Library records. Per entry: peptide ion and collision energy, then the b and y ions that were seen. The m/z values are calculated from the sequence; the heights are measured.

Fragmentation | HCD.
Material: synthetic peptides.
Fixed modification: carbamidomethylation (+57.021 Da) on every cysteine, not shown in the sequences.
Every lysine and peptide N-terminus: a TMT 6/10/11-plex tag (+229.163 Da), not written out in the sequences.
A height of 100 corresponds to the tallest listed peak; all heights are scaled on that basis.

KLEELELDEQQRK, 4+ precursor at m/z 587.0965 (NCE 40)
266.692 2 y2++
294.218 18 b1++
330.721 3 y3++
350.760 8 b2++
376.276 45 y1
394.751 29 y4++
415.281 36 b3++
459.272 100 y5++
479.802 64 b4++
516.785 6 y6++
532.377 1 y2
536.344 45 b5++
573.327 18 y7++
600.866 90 b6++
637.849 13 y8++
657.408 18 b7++
660.435 2 y3
694.391 14 y9++
714.921 82 b8++
758.912 13 y10++
779.442 12 b9++
823.433 11 y11++
829.555 2 b3
843.472 3 b10++
879.975 12 y12++
907.501 3 b11++
917.537 12 y5
958.597 6 b4
1032.564 6 y6
1071.681 3 b5
1145.648 3 y7
1200.724 5 b6
1274.690 7 y8
1645.859 2 y11

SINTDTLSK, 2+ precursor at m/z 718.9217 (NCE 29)
317.202 25 b1
376.276 18 y1
430.286 30 b2
463.308 26 y2
544.329 19 b3
576.392 12 y3
645.377 11 b4
677.440 96 y4
760.404 100 b5
792.466 19 y5
861.452 8 b6
893.514 14 y6
974.536 20 b7
1007.557 34 y7
1061.568 11 b8
1120.641 21 y8

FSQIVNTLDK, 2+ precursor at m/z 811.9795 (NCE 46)
376.276 62 y1
377.239 52 b1
410.242 2 y5++
464.271 61 b2
491.303 14 y2
592.329 100 b3
604.387 8 y3
705.413 32 b4
804.482 9 b5
819.477 5 y5
918.546 9 y6

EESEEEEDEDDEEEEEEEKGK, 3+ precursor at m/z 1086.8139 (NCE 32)
359.213 49 b1
376.276 27 y1
395.781 48 y3++
433.297 65 y2
488.255 63 b2
524.824 41 y5++
575.287 30 b3
589.345 43 y6++
653.866 45 y7++
704.330 61 b4
718.388 43 y8++
782.909 34 y9++
790.555 31 y3
833.373 78 b5
847.430 82 y10++
904.944 78 y11++
919.598 26 y4
962.415 84 b6
1026.979 54 y13++
1048.640 26 y5
1084.492 23 y14++
1091.458 54 b7
1149.013 18 y15++
1177.683 24 y6
1206.485 100 b8
1213.535 18 y16++
1278.056 17 y17++
1306.725 24 y7
1335.527 28 b9
1342.577 7 y18++
1386.093 21 y19++
1413.572 15 b19++
1435.768 19 y8
1442.083 16 b20++
1450.554 71 b10
1564.811 9 y9
1565.581 59 b11
1693.853 5 y10
1694.624 13 b12
1808.880 3 y11
1823.666 13 b13
1923.907 4 y12
1952.709 8 b14